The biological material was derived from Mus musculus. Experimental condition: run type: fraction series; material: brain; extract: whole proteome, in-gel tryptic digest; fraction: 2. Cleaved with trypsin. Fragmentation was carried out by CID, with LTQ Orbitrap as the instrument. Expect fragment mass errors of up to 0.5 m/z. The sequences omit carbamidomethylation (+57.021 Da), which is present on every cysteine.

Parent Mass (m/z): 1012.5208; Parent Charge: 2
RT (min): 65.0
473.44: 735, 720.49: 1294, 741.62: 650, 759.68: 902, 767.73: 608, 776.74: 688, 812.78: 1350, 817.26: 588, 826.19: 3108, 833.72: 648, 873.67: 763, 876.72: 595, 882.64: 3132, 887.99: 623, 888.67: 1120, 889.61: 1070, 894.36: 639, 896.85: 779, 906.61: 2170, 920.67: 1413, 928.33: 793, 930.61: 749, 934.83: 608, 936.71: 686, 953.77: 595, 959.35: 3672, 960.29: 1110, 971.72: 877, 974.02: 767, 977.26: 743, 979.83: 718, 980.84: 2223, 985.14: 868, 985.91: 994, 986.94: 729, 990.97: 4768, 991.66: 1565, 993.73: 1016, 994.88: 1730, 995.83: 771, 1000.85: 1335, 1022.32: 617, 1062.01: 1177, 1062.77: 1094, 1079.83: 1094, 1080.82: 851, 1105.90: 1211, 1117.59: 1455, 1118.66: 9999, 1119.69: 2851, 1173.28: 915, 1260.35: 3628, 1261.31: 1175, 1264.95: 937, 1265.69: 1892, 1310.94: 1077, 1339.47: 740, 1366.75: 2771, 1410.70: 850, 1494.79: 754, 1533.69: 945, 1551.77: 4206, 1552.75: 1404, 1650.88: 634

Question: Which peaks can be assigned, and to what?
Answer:
mz,ion
720.49,y6
833.72,y7
920.67,y8
1118.66,y10
1265.69,y11
1366.75,y12
1494.79,y13
1551.77,y14
776.74,y14^2
1650.88,y15
826.19,y15^2
882.64,y16^2
473.44,b4
759.68,b7
906.61,b8
873.67,y16-18^2
741.62,b7-18
888.67,b8-18
1119.69,y10 isotope
1552.75,y14 isotope

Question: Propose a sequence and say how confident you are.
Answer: {"FLLVGQTM[Oxidation]PTSLDEDLTK": "99%"}

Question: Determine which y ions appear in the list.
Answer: y6, y7, y8, y10, y11, y12, y13, y14, y15 and y16.

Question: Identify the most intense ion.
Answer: At m/z 1118.66 the ion is y10, which denotes the last 10 residues (PTSLDEDLTK), charge 1+.

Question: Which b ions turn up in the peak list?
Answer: b4, b7 and b8.

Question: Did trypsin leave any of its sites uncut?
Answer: Zero.